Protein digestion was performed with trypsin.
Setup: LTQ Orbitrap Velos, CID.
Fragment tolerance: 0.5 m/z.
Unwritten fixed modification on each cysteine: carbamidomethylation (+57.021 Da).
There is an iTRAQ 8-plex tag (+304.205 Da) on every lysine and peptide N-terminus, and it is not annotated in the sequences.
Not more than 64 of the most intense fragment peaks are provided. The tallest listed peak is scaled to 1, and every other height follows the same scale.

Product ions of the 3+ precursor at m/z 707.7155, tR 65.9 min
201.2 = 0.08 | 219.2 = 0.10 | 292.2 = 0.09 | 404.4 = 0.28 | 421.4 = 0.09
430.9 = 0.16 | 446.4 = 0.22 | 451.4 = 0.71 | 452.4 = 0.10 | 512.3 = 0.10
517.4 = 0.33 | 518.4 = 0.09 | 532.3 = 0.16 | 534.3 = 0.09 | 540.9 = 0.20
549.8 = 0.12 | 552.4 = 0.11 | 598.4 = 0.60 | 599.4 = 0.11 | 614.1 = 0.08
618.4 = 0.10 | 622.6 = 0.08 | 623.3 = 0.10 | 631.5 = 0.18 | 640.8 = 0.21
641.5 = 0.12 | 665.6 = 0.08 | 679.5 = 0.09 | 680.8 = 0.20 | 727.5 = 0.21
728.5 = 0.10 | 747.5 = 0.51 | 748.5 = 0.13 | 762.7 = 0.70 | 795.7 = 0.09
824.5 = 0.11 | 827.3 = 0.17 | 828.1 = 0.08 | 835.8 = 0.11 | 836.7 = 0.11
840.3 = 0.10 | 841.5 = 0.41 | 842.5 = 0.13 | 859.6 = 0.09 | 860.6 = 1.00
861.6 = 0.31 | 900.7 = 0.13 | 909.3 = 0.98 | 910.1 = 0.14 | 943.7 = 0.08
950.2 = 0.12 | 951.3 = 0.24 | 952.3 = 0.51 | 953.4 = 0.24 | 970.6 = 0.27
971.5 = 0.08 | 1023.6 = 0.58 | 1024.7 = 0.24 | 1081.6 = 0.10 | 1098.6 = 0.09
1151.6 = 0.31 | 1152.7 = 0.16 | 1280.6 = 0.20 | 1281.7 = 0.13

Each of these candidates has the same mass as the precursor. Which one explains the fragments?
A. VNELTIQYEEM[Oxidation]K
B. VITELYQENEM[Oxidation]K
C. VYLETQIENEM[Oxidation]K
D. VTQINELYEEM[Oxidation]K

B
Per candidate, the matched b and y ions number 7 for A, 18 for B, 12 for C and 7 for D.

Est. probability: 99%
Fragment assignments: b(5) at 860.6, y(1) at 451.4, b(10)²⁺ at 762.7, y(2) at 598.4, b(6) at 1023.6, b(4) at 747.5, y(4) at 841.5, b(2) at 517.4, b(7) at 1151.6, b(5)+i at 861.6, b(1) at 404.4, y(5) at 970.6, b(6)+i at 1024.7, b(8)²⁺ at 640.8, y(3) at 727.5, y(6)-H2O²⁺ at 540.9, y(7)²⁺ at 631.5, b(7)+i at 1152.7, b(4)+i at 748.5, y(4)+i at 842.5, y(6)²⁺ at 549.8, y(4)-NH3 at 824.5, y(2)+i at 599.4, b(11)²⁺ at 835.8, y(1)+i at 452.4, y(3)+i at 728.5, b(6)²⁺ at 512.3, b(3) at 618.4, y(6)-NH3 at 1081.6, y(6) at 1098.6, y(4)²⁺ at 421.4, b(2)+i at 518.4, y(11)²⁺ at 859.6, y(5)+i at 971.5